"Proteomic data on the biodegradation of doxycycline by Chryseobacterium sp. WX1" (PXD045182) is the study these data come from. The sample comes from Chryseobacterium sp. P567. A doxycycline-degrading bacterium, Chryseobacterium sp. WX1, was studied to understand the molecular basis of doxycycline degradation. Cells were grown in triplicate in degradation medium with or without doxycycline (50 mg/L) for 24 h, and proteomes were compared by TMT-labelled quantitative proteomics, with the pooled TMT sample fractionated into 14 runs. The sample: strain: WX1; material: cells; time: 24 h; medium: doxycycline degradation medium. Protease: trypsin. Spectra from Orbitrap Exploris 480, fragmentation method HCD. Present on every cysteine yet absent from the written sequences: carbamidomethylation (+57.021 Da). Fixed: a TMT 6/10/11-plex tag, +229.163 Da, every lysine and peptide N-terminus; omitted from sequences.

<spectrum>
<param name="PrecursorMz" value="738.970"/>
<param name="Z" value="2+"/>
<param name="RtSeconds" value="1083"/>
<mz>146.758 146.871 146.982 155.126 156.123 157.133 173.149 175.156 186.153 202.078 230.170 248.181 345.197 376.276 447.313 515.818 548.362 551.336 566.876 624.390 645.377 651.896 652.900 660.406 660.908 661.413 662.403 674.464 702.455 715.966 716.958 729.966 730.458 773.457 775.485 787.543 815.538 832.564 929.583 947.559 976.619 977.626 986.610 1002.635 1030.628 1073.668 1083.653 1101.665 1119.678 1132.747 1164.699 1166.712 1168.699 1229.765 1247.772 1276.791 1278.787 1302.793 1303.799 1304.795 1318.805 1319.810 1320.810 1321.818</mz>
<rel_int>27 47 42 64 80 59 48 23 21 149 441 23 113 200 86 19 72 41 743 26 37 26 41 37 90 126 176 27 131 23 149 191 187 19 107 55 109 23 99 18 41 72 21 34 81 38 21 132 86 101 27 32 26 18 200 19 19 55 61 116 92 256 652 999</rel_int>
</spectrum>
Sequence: DKINTAK (prob. 99%)
Mods: only the fixed ones; Explained intensity: 45%; Bond coverage: 6 of 6; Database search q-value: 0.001
Peak annotations: intact tag = 230.170; b1 = 345.197; y1 = 376.276; y2 = 447.313; b5++ = 515.818; y3 = 548.362; b6++ = 551.336; y6++ = 566.876; y4-NH3 = 645.377; y4 = 662.403; a2 = 674.464; b2 = 702.455; precursor-H2O++ = 729.966; precursor-NH3++ = 730.458; y5 = 775.485; a3 = 787.543; b3 = 815.538; b4 = 929.583; a5 = 1002.635; b5 = 1030.628; a6 = 1073.668; b6-H2O = 1083.653; b6 = 1101.665; y6 = 1132.747